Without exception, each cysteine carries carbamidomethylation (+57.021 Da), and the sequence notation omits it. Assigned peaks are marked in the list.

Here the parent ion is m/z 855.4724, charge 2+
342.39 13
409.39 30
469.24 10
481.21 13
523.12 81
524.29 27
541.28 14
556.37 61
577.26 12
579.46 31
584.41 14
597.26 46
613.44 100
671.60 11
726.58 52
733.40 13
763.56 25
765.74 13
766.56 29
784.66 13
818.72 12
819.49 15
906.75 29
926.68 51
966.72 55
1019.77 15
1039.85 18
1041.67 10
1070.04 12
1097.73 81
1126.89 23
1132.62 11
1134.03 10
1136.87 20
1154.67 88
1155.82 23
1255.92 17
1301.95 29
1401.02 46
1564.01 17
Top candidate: no peptide assigned
Precursor neutral mass: 1708.930 Da

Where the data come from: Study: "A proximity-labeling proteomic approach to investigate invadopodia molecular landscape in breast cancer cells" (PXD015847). The specimen is from Homo sapiens. The enzyme used for digestion was trypsin. The peptides were measured on LTQ Orbitrap Velos. Low-resolution MS/MS; allow 0.5 m/z on fragment masses.